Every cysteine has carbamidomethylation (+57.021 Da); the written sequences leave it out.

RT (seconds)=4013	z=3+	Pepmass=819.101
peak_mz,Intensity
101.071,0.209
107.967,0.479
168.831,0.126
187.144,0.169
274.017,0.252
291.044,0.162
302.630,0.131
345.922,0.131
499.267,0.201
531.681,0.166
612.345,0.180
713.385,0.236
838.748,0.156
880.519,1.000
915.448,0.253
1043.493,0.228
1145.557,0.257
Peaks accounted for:
| m/z | ion |
|---|---|
| 101.071 | immonium Q |
| 499.267 | b5 |
| 612.345 | b6 |
| 713.385 | b7 |
| 880.519 | y9 |
| 915.448 | b9 |
| 1043.493 | b10 |
Matches:
  RGEGVLTSDQTLQ[Deamidated]STPGPNVGIVK as its M+1 isotope 45%
  RGEGVLTSDQTLQSTPGPNVGIVK as its M+2 isotope 35%
  none of these 20%
The 1 Da shift has two readings: isotope or deamidation.
Source protein: Peroxidase (LOC112277786, A9TSH7)
Position in protein: 262-285
Organism: Physcomitrium patens
Observed mass: 2454.281 Da (M+1 peak)

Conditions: Species listed for the study: Physcomitrium patens and Arabidopsis thaliana. The peptides result from digestion with trypsin. The instrument was Q Exactive.